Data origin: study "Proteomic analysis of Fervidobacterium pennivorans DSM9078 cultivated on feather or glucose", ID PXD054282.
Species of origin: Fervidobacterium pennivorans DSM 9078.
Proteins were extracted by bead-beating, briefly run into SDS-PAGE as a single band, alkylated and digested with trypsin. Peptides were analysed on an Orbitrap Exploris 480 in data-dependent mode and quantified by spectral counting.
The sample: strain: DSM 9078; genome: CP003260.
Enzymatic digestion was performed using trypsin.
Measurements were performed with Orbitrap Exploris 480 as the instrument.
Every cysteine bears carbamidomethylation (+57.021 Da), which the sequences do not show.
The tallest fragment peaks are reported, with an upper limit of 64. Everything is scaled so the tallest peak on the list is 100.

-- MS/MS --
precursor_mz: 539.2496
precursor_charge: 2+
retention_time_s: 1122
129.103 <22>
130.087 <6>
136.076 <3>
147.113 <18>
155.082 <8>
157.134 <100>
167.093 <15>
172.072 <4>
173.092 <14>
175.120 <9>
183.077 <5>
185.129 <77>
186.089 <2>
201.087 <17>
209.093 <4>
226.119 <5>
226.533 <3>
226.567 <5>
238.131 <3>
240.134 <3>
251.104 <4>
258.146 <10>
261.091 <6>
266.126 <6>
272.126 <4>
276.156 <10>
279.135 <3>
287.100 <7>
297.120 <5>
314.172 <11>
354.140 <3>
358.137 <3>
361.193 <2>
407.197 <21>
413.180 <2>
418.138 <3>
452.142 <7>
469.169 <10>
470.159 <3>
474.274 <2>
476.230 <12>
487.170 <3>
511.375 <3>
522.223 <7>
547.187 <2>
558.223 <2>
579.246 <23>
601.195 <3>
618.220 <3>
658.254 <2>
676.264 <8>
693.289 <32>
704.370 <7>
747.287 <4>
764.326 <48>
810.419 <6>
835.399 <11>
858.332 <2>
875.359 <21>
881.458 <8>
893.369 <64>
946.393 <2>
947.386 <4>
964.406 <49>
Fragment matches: 147.113 y1, 276.156 y2, 407.197 y3, 522.223 y4, 579.246 y5, 693.289 y6, 764.326 y7, 893.369 y8, 964.406 y9, 185.129 b2, 314.172 b3, 129.103 y1-H2O, 130.087 y1-NH3, 258.146 y2-H2O, 676.264 y6-NH3, 875.359 y8-H2O, 946.393 y9-H2O, 947.386 y9-NH3, 157.134 a2, 172.072 internal NG, 173.092 internal AE-CO, 183.077 internal AE-H2O, 186.089 internal AN, 201.087 internal AE, 261.091 internal ME, 272.126 internal AEA, 287.100 internal NGD, 358.137 internal ANGD, 418.138 internal NGDM
Likeliest peptide: LAEANGDMEK
Posterior probability: 0.99
Monoisotopic mass: 1076.4808 Da; Bonds covered: 9 of 9; Protein match: Elongation factor Ts (tsf, H9UB54); Protein positions: 26-35; Organism: Fervidobacterium pennivorans; Observed mass: 1076.485 Da; Cleavage: one end was not made by the enzyme